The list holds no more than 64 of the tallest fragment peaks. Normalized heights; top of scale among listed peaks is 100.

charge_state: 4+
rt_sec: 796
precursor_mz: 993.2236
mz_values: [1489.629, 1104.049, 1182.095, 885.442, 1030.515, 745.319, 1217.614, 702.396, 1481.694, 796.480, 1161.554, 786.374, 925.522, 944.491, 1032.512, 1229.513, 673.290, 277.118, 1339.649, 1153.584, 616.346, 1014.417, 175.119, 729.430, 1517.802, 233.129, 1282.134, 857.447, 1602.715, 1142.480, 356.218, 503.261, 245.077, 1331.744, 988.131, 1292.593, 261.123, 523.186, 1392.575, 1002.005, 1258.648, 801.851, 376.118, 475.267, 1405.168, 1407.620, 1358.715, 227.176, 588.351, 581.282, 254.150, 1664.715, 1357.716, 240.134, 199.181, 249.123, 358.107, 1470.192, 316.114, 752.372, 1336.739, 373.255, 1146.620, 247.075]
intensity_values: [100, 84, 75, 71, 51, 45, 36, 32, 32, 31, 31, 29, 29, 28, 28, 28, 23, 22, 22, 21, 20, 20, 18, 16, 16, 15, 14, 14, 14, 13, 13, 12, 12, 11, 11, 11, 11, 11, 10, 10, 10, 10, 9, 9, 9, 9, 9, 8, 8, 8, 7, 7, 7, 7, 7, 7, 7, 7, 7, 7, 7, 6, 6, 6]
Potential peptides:
#1 TREGNDLVFEMDEAGVFGDTALVFGQMDEPPGTRLR (near certain)
PTMs: none | Elemental formula: C171H265N47O58S2 | Monoisotopic mass: 3968.8673 Da | Intensity explained: 59% | Cleavages seen: 18 of 35 | Precursor neutral mass: 3968.865 Da | Order taken from the database: T1-D6, T20-V23, F24-D28, P30-L35
Fragment annotation:
175.12,y1
245.08,DE internal
247.08,MD internal
249.12,FE-CO internal
277.12,FE internal
316.11,DEA internal
358.11,EMD-H2O internal
376.12,EMD internal
523.19,FEMD internal
581.28,b10^2
673.29,b6
752.37,y13^2
786.37,b7
796.48,y7
857.45,a8
885.44,b8
925.52,y8
944.49,y17^2
1002.01,y18^2
1030.52,y19^2
1032.51,b9
1104.05,y20^2
1153.58,y21^2
1161.55,b10
1182.10,y22^2
1217.61,y23^2
1282.13,y24^2
1292.59,b11
1339.65,y25^2
1405.17,y26^2
1407.62,b12
1664.72,b15

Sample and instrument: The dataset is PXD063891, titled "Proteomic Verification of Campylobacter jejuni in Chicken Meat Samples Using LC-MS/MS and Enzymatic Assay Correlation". Sample details: material: bacterial colonies isolated from retail chicken meat; medium: selective agar, microaerobic, 37 °C; extract: whole-cell lysate, in-gel trypsin digest. Protease for the digest: trypsin. Note that the instrument was Orbitrap Exploris 240.